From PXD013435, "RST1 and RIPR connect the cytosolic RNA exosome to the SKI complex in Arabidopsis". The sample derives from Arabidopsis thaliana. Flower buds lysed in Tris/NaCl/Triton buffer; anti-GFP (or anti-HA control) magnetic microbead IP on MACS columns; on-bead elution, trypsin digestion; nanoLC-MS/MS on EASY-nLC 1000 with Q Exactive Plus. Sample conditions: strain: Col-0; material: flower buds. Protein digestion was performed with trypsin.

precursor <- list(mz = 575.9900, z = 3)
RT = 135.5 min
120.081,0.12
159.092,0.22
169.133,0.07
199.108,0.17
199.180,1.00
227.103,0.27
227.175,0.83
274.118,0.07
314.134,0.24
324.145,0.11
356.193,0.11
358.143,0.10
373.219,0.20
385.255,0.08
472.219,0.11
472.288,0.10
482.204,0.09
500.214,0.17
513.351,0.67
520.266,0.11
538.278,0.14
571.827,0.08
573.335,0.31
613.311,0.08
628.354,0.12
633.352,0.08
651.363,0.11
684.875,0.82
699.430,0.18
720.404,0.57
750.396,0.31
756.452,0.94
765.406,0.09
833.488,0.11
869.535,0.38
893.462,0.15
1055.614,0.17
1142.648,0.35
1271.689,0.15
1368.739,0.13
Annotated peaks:
- 513.351: y4
- 699.430: y5
- 756.452: y6
- 869.535: y7
- 1055.614: y8
- 1142.648: y9
- 571.827: y9 2+
- 1271.689: y10
- 1368.739: y11
- 684.875: y11 2+
- 750.396: y12 2+
- 227.175: b2
- 199.180: a2
- 199.108: int. PE-CO
- 227.103: int. PE
- 274.118: int. SW
- 314.134: int. PES
- 358.143: int. MPE
- 500.214: int. PESW
- 159.092: imm. W
Possible identities:
  ILMPESWIGWPLRK, 0.99
Error: +2.6 ppm
Explained intensity: 72%
Backbone bonds with an ion: 9 of 13
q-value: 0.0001
Protein: NAD(P)H-quinone oxidoreductase subunit J, chloroplastic (ndhJ, P56754)
Protein positions: 131-144
Species: Arabidopsis thaliana
Precursor neutral mass: 1724.948 Da